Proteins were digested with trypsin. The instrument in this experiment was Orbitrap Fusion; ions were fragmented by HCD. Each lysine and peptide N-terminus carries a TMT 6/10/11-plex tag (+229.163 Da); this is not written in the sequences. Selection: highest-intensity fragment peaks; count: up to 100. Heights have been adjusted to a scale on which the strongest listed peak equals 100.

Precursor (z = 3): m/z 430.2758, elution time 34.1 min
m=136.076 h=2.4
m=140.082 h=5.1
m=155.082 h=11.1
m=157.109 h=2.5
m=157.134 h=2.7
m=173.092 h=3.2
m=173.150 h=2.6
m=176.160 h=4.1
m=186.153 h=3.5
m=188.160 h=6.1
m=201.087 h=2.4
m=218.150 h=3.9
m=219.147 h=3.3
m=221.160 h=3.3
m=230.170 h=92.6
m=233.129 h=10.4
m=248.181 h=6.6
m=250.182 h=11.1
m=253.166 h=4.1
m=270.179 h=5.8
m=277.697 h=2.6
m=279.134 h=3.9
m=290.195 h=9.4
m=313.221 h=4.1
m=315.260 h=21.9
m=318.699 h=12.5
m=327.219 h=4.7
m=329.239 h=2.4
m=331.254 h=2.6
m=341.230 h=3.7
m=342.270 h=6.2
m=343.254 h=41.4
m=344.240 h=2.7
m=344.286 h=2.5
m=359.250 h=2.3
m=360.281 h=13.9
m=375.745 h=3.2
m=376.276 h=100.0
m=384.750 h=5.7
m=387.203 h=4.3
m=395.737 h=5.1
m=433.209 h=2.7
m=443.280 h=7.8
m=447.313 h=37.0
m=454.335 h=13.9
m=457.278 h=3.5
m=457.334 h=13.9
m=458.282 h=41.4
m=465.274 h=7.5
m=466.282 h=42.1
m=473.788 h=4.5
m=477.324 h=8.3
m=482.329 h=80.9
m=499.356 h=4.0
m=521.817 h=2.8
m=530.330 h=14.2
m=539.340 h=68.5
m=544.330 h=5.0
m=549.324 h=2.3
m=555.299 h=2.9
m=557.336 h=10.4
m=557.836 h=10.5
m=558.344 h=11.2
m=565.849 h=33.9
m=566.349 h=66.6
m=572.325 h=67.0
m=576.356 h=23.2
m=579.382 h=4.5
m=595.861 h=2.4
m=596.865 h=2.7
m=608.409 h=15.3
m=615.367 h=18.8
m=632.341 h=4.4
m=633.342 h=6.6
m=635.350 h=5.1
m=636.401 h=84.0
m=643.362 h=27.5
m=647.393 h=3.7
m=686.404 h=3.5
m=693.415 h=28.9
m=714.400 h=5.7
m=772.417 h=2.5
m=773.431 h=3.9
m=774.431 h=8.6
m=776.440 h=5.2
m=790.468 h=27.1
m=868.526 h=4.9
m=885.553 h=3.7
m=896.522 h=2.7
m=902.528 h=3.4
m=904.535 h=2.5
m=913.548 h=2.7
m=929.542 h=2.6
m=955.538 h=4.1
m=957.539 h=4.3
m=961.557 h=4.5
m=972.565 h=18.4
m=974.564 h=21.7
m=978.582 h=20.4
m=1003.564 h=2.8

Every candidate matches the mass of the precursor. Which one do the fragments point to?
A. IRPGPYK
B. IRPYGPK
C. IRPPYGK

A
Tally of matched b and y ions: 14 for A, 10 for B and 10 for C.

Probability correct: 99%
Assignments: Y immonium 136.076, whole tag 230.170, b2(2+) 250.182, b3-NH3(2+) 290.195, a1 315.260, y3(2+) 318.699, b4(2+) 327.219, b1 343.254, y1-NH3 359.250, b5(2+) 375.745, y1 376.276, y5(2+) 395.737, b6(2+) 457.278, y6-NH3(2+) 465.274, y6(2+) 473.788, b2-NH3 482.329, b2 499.356, y2 539.340, b3-NH3 579.382, y4 693.415, y5 790.468, a6 885.553, b6-NH3 896.522, b6 913.548, y6-NH3 929.542
Probably co-isolated: IDNAAEAK, charge 3, m/z 430.59; its peaks: y2 447.313, b2 458.282, b3 572.325, y3 576.356, b4 643.362, y4 647.393, b5 714.400